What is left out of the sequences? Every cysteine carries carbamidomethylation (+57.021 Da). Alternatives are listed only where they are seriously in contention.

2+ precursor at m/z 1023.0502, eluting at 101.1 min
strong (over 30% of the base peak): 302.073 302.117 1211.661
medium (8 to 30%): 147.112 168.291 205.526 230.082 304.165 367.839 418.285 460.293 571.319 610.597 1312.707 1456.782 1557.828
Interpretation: VFGLATGSTPVTTYQYLVK
Conf.: 0.90
Not ruled out: none
Modified residues: none
Elemental formula: C96H149N21O28
Monoisotopic mass: 2044.0881 Da
Precursor mass error: -1.1 ppm
Matched intensity: 41%
Cleavages seen: 6 of 18
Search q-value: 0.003
Protein: Glucosamine-6-phosphate deaminase (nagB, A0A3S6QMI4)
Residues: 30-48
Observed mass: 2044.086 Da
Order not fixed by the main ion series: V1-G3, L4-A5, G7-S8, P10-V18
Matched peaks:
m/z 1211.661: y10
m/z 304.165: b3
m/z 571.319: b6-H2O
m/z 1456.782: y13
m/z 1312.707: y11
m/z 1557.828: y14
m/z 147.112: y1

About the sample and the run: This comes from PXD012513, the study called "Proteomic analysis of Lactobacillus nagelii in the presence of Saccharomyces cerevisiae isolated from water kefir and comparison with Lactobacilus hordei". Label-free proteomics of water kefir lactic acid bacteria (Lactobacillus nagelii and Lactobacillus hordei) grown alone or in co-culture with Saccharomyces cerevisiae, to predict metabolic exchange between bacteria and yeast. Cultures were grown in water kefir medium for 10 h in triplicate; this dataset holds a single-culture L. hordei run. Digestion was done with trypsin. Note that the data were acquired on Q Exactive HF with HCD fragmentation.